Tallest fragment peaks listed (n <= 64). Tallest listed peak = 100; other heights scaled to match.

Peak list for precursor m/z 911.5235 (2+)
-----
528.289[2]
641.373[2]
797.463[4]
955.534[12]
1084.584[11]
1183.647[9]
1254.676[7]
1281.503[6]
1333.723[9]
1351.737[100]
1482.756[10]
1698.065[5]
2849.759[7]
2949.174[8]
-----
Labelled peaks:
ion	m/z
y6	528.289
y7 +I	641.373
y9 +GV	797.463
y11 +GT	955.534
y12 +E	1084.584
y13 +V	1183.647
y14 +A	1254.676
y15 +P	1351.737
y16 +M	1482.756
y15-H2O	1333.723
Match: ILIMPAVEGTGVIAGGPAR
Certainty: near certain, 99%
PTMs: none | Monoisotopic mass: 1821.0182 Da | Bonds covered: 9 of 18 | From protein: Small ribosomal subunit protein uS5 (rpsE, Q18CH3) | Residues: 97-115 | Observed mass: 1821.032 Da | Residues the ladder does not order: G9-T10, G11-V12, A14-R19

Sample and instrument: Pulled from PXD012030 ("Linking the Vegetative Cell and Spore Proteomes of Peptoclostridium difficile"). The sample derives from Clostridioides difficile 630. Sample details: strain: 630; method: 15N metabolic labelling; ZIC-HILIC fractionation; nanoLC FT-ICR MS/MS. Proteolysis: trypsin.